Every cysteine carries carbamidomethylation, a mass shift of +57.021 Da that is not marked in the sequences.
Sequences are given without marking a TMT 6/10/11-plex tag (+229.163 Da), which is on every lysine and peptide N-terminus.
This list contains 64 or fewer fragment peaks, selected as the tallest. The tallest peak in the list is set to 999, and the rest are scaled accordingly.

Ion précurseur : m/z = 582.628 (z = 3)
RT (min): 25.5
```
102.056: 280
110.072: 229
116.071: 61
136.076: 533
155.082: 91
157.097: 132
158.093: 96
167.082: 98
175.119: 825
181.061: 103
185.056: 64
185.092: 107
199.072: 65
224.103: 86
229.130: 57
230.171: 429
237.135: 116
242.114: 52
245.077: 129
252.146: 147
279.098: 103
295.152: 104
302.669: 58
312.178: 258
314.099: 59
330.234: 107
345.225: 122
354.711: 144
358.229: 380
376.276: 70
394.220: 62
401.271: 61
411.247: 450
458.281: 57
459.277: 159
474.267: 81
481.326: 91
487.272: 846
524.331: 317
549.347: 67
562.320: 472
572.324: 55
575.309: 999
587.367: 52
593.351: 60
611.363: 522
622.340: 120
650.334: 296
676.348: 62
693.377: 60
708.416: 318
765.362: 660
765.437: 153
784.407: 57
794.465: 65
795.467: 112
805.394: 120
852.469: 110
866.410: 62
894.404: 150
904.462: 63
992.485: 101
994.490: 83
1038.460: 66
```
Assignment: QEYDESGPSIVHR
Confidence in the match: high, 99%
Mods: only the fixed ones
Calculated mass: 1744.8583 Da
Cleavages seen: 12 of 12
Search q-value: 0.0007
Neutral mass: 1744.862 Da
Residues whose order the peaks leave open: none
Fragment ions:
E immonium 102.056
H immonium 110.072
Y immonium 136.076
GP internal 155.082
PS-CO internal 157.097
y1-NH3 158.093
PS-H2O internal 167.082
y1 175.119
PS internal 185.092
SGP-H2O internal 224.103
tag ion 230.171
VH internal 237.135
SGP internal 242.114
DE internal 245.077
YD internal 279.098
y2-NH3 295.152
y2 312.178
a1 330.234
y6 2+ 354.711
b1 358.229
y3-NH3 394.220
y3 411.247
a2 459.277
b2 487.272
y4 524.331
y5-H2O 593.351
y5 611.363
a3 622.340
b3 650.334
y6 708.416
b4 765.362
y7 765.437
y8 852.469
a5 866.410
b5 894.404
b7 1038.460

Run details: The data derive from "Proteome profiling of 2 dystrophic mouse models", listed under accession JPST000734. Derived from Mus musculus. Recorded for this sample: strain: C57BL/6 background; material: tibialis anterior muscle; health: mixed: healthy and Duchenne muscular dystrophy models; time: 16 weeks of age; multiplexed genotypes: wild type, mdx, mdx52 (3 mice each); fraction: IEF fraction 62. The proteins were cleaved with trypsin. MS2 spectra: HCD, acquired on Q Exactive.